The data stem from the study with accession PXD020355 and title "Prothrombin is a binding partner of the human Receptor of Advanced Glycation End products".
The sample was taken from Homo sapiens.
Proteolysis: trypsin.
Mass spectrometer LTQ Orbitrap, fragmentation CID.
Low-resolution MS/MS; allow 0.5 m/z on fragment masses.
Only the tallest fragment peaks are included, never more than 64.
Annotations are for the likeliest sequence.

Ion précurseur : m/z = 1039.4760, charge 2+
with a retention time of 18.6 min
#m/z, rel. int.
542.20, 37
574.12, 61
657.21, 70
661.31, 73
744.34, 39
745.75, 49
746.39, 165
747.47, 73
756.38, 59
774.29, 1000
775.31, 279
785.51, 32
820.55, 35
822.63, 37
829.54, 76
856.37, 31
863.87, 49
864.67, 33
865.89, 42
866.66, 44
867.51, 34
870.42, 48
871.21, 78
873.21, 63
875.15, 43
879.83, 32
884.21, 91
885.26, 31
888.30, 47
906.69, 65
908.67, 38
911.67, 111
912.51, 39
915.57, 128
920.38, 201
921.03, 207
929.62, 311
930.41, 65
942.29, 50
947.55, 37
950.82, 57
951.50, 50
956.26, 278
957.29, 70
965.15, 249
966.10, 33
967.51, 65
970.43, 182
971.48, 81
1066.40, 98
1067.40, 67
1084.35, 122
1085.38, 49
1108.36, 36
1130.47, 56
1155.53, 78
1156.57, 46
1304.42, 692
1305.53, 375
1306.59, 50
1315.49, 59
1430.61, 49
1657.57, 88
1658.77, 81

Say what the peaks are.
774.29 → b(6)
1304.42 → y(12)
1305.53 → y(12) isotope
929.62 → b(16)++
775.31 → b(6) isotope
965.15 → b(17)++
920.38 → b(16)-H2O++
970.43 → b(8)
746.39 → a(6) or y(7)-NH3
1657.57 → b(14)
1658.77 → b(14) isotope
971.48 → b(8) isotope
871.21 → b(7)
661.31 → b(5)
574.12 → b(4)
756.38 → b(6)-H2O
1315.49 → b(11)
1130.47 → b(9)
942.29 → a(8)
1430.61 → b(12)
1108.36 → y(10)

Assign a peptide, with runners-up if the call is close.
{"RQEC(cam)SIPVC(cam)GQDQVTVAM": "99%"}

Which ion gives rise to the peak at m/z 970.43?
m/z 970.43 is due to b(8), that is, the first 8 residues (RQECSIPV), charge 1+.